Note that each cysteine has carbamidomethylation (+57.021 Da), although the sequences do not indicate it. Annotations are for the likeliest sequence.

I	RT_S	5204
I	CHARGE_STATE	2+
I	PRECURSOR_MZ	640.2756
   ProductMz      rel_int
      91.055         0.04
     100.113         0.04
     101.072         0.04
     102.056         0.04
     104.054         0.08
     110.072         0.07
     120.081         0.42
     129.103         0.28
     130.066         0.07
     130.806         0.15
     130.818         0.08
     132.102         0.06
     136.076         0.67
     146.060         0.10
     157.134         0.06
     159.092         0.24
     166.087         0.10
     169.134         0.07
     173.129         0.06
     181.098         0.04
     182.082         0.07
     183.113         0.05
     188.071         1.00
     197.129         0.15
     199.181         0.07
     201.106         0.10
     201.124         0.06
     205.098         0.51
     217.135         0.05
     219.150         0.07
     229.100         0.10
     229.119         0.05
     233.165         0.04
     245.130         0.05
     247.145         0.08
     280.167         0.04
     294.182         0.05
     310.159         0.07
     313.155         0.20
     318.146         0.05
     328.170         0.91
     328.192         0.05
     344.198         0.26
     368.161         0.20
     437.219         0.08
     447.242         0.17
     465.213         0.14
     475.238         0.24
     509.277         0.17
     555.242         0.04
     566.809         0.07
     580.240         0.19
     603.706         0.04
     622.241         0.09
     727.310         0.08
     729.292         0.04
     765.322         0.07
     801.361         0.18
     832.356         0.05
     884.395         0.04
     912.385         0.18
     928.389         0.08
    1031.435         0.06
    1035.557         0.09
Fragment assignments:
- immonium Q, 101.072
- immonium F, 120.081
- immonium Y, 136.076
- immonium W, 159.092
- y1, 205.098
- a2, 217.135
- b2, 245.130
- internal-PGY, 318.146
- y2, 368.161
- a4, 437.219
- b4, 465.213
- internal-PGYFD, 580.240
- b6, 727.310
- a8, 884.395
- b8, 912.385
Plausible peptides:
#1 FPGYFDGQYW - 0.99
Theoretical neutral mass: 1278.5346 Da
Precursor mass error: +1.6 ppm
Backbone bonds with an ion: 5 of 9
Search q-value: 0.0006
Protein: NEDD4 family-interacting protein 1 (NDFIP1, Q9BT67)
Observed mass: 1278.537 Da
Residues the ladder does not order: F1-P2, G3-Y4, F5-D6, G7-Q8

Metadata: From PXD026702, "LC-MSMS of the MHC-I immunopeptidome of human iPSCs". Source species: Homo sapiens. The sample: strain: Fibro-iPSC; material: cells; treatment: interferon gamma; dose: 40 ng/mL; time: 72 hours; extract: MHC class I immunoprecipitation (W6/32). There was no protease digestion in this experiment. Instrument: Q Exactive HF.